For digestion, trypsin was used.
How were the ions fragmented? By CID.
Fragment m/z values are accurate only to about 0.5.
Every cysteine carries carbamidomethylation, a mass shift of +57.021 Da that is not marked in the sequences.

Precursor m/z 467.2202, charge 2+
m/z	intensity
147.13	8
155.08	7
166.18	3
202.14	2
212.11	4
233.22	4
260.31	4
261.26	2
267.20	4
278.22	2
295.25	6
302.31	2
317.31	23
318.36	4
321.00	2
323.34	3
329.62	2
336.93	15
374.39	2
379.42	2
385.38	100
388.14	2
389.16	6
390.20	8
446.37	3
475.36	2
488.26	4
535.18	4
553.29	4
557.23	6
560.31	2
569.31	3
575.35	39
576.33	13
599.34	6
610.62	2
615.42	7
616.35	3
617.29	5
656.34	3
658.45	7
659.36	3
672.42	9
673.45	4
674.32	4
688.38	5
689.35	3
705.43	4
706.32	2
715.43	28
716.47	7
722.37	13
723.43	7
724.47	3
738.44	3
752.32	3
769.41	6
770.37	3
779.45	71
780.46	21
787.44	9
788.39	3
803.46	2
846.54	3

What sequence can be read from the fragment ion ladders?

The precursor ion (m/z 467.2202, charge 2+) has a neutral mass of 932.426 Da.

y series from the C-terminal end, starting value H2O + H+ (19.018):
y1 147.13: +128.11 = K/Q
y2 260.31: +113.18 = L/I
y3 317.31: +57.00 = G
y4 446.37: +129.06 = E
y5 575.35: +128.98 = E
y6 722.37: +147.02 = possibly F, or M(+15.99)
y7 779.45: +57.08 = G
From the last y ion to the intact peptide (MH+): 153.98 = a gap consistent with G + P

Stepping through the b ions from the N-terminus, beginning from a proton (1.007):
b2 155.08: +154.07 = a gap consistent with G + P
b3 212.11: +57.03 = G
b5 488.26: +276.15 = a gap consistent with E + F, or E + M(+15.99), or L/I + Y
b6 617.29: +129.03 = E
b7 674.32: +57.03 = G
b8 787.44: +113.12 = L/I
Between the last b ion and the whole peptide (MH+ - H2O): 127.98 = K/Q

Together the steps give [154.07]G[147.02]EEGL(K/Q), with each open stretch written as its mass. Read L as L or I.

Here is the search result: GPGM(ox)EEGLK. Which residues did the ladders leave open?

154.07: GP, 154.074 by calculation
147.02: M(ox), 147.035 by calculation
Whole peptide: calculated 932.427 Da, measured 932.426.

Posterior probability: 99%
Interpreted peaks:
147.13	y1
155.08	b2
212.11	b3
260.31	y2
317.31	y3
390.20	y7++
446.37	y4
488.26	b5
575.35	y5
576.33	y5 isotope
599.34	b6-H2O
617.29	b6
656.34	b7-H2O
674.32	b7
722.37	y6
723.43	y6 isotope
769.41	b8-H2O
770.37	b8-H2O isotope
779.45	y7
780.46	y7 isotope
787.44	b8
788.39	b8 isotope